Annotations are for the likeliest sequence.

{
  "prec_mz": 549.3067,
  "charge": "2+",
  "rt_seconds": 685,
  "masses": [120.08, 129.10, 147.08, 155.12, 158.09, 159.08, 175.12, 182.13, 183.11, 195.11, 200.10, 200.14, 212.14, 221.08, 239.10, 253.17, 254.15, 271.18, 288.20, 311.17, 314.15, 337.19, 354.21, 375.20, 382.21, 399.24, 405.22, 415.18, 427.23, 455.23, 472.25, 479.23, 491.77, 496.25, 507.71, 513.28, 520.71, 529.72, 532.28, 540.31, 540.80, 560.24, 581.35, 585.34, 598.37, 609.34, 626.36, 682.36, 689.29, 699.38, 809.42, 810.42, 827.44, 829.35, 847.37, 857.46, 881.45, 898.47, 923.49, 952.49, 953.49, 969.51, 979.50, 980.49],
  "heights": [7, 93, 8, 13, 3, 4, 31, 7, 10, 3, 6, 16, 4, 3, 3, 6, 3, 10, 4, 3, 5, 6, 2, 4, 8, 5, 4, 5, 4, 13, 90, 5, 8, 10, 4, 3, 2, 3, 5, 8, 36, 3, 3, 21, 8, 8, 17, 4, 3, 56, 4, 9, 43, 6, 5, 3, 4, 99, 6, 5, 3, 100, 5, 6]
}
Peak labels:
ion	m/z
y1 +R	175.12
y3 +AE	375.20
y4 +P	472.25
y5 +I	585.34
y6 +N	699.38
y7 +Q	827.44
y8 +A	898.47
y9 +A	969.51
b2 +KA	200.14
b3 +A	271.18
b4 +Q	399.24
b5 +N	513.28
b6 +I	626.36
b9 +PAE	923.49
y1-NH3	158.09
y4-NH3	455.23
y6-NH3	682.36
y7-H2O	809.42
y7-NH3	810.42
y7-H2O 2+	405.22
y8-NH3	881.45
y9-NH3	952.49
b2-H2O	182.13
b2-NH3	183.11
b3-H2O	253.17
b3-NH3	254.15
b4-NH3	382.21
b5-NH3	496.25
b6-NH3	609.34
a6	598.37
precursor-H2O 2+	540.31
precursor-NH3 2+	540.80
internal AQ	200.10
internal AQN	314.15
internal AQNI	427.23
Candidates, best first:
- KAAQNIPAER	confident
PTMs: none | Calculated mass: 1096.5989 Da | Error: -0.1 ppm | Neutral mass: 1096.599 Da | Stretches of unproven order: A8-E9

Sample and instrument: The proteins had been digested by trypsin. These are HCD spectra acquired on LTQ Orbitrap Elite.